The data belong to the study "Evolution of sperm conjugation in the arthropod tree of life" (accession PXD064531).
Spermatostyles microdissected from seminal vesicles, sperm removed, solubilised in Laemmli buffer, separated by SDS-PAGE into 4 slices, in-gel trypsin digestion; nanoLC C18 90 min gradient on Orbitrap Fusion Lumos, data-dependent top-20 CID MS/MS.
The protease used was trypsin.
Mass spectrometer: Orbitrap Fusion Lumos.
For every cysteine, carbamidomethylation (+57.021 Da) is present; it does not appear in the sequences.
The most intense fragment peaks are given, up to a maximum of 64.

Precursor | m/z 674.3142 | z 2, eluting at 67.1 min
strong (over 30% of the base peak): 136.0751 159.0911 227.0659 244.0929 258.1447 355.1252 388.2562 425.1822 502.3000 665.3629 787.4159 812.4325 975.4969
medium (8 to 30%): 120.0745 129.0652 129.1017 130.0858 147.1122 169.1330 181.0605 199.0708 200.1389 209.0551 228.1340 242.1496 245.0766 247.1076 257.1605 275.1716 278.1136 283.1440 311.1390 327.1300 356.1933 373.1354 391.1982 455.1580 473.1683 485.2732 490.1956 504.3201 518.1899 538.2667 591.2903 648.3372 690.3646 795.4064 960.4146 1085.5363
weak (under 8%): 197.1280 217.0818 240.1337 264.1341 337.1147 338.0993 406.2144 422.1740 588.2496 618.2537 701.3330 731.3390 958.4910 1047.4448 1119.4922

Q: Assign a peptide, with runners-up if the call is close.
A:
1. EDQYFYNLQK, high, 99%

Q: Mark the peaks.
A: 129.1017 = y1-H2O+; 130.0858 = y1-NH3+; 136.0751 = Imm-Y; 147.1122 = y1+; 200.1389 = int NL-CO; 217.0818 = a2+; 227.0659 = b2-H2O+; 228.1340 = int NL; 242.1496 = int LQ; 244.0929 = int DQ; 245.0766 = b2+; 257.1605 = y2-H2O+; 258.1447 = y2-NH3+; 275.1716 = y2+; 278.1136 = int YN; 283.1440 = int YF-CO; 311.1390 = int YF; 355.1252 = b3-H2O+; 356.1933 = int NLQ; 373.1354 = b3+; 388.2562 = y3+; 391.1982 = int YNL; 425.1822 = int FYN; 485.2732 = y4-NH3+; 502.3000 = y4+; 518.1899 = b4-H2O+; 538.2667 = int FYNL; 588.2496 = int YFYN; 648.3372 = y5-NH3+; 665.3629 = y5+; 795.4064 = y6-NH3+; 812.4325 = y6+; 975.4969 = y7+

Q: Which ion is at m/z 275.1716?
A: The signal at m/z 275.1716 is annotated y2+: the last 2 residues (QK), charge 1+.